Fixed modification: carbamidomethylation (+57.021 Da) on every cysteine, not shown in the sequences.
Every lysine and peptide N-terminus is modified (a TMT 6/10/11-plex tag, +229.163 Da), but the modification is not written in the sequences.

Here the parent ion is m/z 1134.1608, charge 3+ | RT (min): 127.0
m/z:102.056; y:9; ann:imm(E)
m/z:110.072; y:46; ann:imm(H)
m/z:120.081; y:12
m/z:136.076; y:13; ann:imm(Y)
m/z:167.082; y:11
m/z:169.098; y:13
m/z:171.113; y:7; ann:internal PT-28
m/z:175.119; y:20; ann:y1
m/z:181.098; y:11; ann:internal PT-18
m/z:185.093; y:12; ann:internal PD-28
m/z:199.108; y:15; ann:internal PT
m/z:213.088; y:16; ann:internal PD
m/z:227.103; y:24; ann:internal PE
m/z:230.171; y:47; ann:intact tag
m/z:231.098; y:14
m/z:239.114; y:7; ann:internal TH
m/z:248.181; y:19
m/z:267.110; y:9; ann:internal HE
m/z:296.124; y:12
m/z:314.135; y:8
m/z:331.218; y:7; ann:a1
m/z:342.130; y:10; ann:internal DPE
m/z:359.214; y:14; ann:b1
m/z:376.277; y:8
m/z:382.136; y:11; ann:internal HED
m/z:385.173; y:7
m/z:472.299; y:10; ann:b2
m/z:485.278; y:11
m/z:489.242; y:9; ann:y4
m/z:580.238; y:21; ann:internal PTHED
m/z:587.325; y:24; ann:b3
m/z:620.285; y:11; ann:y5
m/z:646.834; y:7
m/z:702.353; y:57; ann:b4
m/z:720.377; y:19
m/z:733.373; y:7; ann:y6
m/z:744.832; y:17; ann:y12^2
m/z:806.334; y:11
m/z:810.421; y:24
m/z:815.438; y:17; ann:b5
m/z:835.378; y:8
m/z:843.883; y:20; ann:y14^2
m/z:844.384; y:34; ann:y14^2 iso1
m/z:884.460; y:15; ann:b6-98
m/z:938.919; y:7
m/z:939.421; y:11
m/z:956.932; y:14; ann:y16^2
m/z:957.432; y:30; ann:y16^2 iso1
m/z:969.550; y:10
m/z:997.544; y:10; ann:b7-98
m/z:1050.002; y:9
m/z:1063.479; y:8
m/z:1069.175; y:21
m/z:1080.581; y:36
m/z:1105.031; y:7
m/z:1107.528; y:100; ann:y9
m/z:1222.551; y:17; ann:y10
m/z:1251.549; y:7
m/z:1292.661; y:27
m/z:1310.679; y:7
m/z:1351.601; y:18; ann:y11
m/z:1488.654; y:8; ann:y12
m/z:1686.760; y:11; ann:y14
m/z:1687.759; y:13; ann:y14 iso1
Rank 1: ELDDIS[+79.9663]LT[+79.9663]PDPEPTHEDPNYLMANER (prob. 99%)
Modifications: phosphorylation on S6 and phosphorylation on T8; Formula: C136[13C]4H217N34[15N]O57P2S; Share of listed intensity explained: 69%; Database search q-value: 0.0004; Order not fixed by the main ion series: S6-D10, P11-E12, P13-T14, P18-Y20, A23-E25

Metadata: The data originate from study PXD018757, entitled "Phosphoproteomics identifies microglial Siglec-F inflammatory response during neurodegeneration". Sample organism: Mus musculus. enzyme=trypsin. Ion dissociation was performed by HCD.